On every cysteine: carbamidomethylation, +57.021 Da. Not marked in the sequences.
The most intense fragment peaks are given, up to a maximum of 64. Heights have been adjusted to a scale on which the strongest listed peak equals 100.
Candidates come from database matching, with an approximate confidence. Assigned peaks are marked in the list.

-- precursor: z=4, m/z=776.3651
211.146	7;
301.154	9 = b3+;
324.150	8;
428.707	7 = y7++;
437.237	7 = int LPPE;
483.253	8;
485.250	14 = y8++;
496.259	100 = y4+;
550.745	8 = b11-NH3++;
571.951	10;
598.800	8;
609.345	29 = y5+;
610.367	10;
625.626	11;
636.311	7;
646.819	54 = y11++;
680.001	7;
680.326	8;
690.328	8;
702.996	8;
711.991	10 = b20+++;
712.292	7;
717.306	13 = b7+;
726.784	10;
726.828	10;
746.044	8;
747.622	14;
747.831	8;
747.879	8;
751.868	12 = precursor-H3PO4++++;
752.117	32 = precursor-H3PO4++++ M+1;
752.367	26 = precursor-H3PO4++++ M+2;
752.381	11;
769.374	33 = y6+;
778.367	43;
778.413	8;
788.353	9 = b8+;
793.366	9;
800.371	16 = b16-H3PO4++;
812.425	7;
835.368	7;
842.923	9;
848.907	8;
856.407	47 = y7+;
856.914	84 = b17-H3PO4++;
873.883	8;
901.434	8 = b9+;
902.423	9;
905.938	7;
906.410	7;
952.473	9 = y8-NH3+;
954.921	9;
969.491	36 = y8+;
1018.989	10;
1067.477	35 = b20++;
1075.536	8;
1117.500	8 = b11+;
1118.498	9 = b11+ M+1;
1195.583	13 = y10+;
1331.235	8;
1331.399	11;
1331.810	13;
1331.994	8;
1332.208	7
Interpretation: KGDSEAEALSEIKDGS[+79.9663]LPPELSCIPSHR (prob. 80%) / KGDSEAEALS[+79.9663]EIKDGSLPPELSCIPSHR (prob. 10%)
Too few site-determining ions to place the modification firmly.
Taxon: Homo sapiens

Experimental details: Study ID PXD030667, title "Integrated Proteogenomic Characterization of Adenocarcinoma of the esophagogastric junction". Sample origin: Homo sapiens. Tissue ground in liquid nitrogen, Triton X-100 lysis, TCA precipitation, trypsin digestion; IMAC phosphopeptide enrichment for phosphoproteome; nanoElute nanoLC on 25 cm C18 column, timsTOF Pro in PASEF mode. Cleaved with trypsin.